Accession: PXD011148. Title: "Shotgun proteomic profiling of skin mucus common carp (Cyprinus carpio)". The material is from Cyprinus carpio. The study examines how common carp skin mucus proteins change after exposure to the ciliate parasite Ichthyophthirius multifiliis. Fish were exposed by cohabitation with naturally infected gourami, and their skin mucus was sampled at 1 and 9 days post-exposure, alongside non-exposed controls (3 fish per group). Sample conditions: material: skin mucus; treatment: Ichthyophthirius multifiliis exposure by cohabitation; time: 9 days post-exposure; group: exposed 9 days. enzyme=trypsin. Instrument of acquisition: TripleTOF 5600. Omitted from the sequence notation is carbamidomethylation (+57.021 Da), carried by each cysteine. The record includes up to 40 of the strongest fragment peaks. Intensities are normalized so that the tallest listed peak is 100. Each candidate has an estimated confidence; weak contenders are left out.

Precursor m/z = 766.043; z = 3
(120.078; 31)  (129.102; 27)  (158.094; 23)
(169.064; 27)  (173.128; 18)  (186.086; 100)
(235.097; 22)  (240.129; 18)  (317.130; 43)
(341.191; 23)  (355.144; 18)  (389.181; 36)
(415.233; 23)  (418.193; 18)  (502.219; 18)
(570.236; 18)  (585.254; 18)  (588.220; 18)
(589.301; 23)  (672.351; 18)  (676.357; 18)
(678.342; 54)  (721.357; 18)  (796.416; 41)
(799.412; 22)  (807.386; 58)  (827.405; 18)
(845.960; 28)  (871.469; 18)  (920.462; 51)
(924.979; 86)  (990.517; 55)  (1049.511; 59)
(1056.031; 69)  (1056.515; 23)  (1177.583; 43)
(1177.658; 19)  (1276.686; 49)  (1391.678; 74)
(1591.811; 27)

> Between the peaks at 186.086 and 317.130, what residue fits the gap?
A residue mass of 131.040, that of methionine (M), matches the observed gap of 131.044.

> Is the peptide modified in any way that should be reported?
No modification to report.

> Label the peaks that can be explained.
678.342 → y6
807.386 → y7
920.462 → y8
1049.511 → y9
1177.583 → y10
589.301 → y10(2+)
1276.686 → y11
1391.678 → y12
1591.811 → y14
796.416 → y14(2+)
845.960 → y15(2+)
924.979 → y17(2+)
990.517 → y18(2+)
1056.031 → y19(2+)
186.086 → b2
317.130 → b3
169.064 → b2-NH3
588.220 → b6-H2O
158.094 → a2

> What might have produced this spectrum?
GQMMGTVTVDVKEIESTDLSR
Est. probability: 0.99
Alternative assignments: none

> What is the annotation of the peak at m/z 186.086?
The ion b2 gives the peak at m/z 186.086; it corresponds to the first 2 residues (GQ), charge 1+.